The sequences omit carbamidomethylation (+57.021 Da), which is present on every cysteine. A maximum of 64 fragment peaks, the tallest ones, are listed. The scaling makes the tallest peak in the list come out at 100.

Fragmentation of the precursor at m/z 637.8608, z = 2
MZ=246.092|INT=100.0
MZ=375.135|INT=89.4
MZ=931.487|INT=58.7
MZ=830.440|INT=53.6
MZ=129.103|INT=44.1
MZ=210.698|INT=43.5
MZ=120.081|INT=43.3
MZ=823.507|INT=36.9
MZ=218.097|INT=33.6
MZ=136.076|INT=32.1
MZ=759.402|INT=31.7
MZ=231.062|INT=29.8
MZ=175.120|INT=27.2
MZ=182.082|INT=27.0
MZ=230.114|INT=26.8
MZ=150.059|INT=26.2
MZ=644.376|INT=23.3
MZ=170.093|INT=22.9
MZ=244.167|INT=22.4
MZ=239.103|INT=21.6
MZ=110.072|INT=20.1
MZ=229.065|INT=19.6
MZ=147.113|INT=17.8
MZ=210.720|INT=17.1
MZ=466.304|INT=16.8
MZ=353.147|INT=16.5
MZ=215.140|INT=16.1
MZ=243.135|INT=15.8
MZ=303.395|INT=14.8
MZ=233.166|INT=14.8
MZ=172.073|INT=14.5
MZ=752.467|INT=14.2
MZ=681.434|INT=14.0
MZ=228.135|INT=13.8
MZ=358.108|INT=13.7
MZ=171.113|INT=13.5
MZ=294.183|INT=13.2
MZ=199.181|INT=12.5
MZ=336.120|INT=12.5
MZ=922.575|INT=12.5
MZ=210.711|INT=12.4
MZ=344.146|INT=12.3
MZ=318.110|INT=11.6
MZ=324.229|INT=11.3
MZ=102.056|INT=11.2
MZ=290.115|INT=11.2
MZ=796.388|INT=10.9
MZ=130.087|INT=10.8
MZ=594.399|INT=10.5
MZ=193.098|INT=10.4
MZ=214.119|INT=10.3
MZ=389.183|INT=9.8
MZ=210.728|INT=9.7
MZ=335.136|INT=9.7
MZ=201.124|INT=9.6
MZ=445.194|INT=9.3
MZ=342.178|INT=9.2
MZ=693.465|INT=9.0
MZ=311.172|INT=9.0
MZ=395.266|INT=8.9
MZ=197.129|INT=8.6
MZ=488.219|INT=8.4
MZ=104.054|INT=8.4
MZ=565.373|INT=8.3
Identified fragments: imm(Y) (136.08); y1 (182.08); b2 (230.11); y2 (239.10); y3-H2O (335.14); y3-NH3 (336.12); y3 (353.15); b6 (681.43); b7 (752.47); b8 (823.51); b9 (922.58)
Proposed peptides:
1) TQKPIIAAVNGY (99%)
Molecular formula: C58H95N15O17
Monoisotopic mass: 1273.7030 Da
Error: +3.1 ppm
Share of listed intensity explained: 17%
Species: Drosophila melanogaster
Specificity: one end was not made by the enzyme

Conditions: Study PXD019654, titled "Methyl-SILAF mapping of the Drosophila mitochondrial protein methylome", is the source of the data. Taxon: Drosophila melanogaster. The proteins underwent trypsin digestion. Peptides were fragmented with HCD.